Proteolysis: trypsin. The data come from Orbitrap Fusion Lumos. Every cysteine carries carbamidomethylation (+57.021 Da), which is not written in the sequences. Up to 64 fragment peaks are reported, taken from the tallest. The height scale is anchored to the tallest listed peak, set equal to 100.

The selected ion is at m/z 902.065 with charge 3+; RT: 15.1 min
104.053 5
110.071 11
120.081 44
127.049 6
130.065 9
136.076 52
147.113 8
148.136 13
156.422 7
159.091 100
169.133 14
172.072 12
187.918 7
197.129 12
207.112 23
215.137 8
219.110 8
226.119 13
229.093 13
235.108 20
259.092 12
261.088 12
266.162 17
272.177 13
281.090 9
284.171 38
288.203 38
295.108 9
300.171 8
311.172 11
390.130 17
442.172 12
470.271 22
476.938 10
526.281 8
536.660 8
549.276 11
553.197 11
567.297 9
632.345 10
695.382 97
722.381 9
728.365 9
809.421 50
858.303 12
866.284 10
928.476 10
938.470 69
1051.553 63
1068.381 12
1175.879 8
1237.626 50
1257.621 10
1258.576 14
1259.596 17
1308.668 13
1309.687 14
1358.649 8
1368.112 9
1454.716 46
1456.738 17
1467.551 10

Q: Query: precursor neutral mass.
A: It is 2703.173 Da, since (m/z − 1.00728) × 3 gives that value.

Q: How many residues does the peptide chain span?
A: Its length is 24 residues.

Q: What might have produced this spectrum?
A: GGGGSSYMEEMYFAWLENPQSVHK
Probability: 99%

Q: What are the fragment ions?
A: y1 147.113, y2 284.171, y4 470.271, y6 695.382, y7 809.421, y8 938.470, y9 1051.553, y9²⁺ 526.281, y10 1237.626, y11 1308.668, y12²⁺ 728.365, b3 172.072, b4 229.093, b14 1467.551, y2-H2O 266.162, b11-H2O 1068.381, internal-FA 219.110, internal-PQ 226.119, internal-EE 259.092, internal-ME 261.088, internal-WL-CO 272.177, internal-YM 295.108, internal-WL 300.171, internal-MEE 390.130, internal-PQSVH 549.276, internal-YMEE 553.197, immonium M 104.053, immonium H 110.071, immonium F 120.081, immonium Y 136.076, immonium W 159.091

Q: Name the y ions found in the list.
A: y1, y2, y4, y6, y7, y8, y9, y10, y11 and y12.

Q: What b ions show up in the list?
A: b3, b4 and b14.